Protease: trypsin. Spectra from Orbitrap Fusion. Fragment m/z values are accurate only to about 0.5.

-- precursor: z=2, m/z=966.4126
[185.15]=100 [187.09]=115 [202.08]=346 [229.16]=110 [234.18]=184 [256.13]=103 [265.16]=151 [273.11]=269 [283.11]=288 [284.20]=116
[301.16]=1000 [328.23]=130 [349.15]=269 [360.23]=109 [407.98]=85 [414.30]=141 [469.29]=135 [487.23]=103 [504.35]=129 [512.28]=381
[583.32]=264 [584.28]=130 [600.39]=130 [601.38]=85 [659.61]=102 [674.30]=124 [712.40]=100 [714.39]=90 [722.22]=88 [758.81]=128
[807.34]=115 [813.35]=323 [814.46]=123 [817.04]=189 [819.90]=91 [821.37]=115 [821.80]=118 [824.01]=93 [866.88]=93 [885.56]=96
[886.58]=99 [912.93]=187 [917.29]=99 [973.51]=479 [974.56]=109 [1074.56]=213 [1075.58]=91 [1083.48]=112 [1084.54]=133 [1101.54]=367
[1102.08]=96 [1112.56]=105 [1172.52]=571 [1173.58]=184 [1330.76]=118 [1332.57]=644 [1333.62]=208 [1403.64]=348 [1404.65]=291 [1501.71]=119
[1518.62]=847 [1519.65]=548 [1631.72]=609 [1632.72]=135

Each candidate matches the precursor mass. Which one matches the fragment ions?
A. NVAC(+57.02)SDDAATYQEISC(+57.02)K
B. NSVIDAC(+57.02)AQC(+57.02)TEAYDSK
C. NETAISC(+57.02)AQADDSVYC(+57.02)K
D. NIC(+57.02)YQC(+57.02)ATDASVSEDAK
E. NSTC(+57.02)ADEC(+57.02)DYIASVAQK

B fits best. Matched b and y ion counts: 1 for A, 18 for B, 3 for C, 0 for D and 1 for E.

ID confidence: 0.99
Assigned peaks: 185.15 is b2-NH3, 202.08 is b2, 234.18 is y2, 273.11 is a3, 283.11 is b3-H2O, 301.16 is b3, 349.15 is y3, 414.30 is b4, 487.23 is y8²⁺, 512.28 is y4, 583.32 is y5 or b6-NH3, 600.39 is b6, 712.40 is y6, 813.35 is y7, 814.46 is y7 M+1, 973.51 is y8, 974.56 is y8 M+1, 1083.48 is y9-H2O, 1101.54 is y9, 1172.52 is y10, 1173.58 is y10 M+1, 1332.57 is y11, 1333.62 is y11 M+1, 1403.64 is y12, 1404.65 is y12 M+1, 1518.62 is y13, 1519.65 is y13 M+1, 1631.72 is y14, 1632.72 is y14 M+1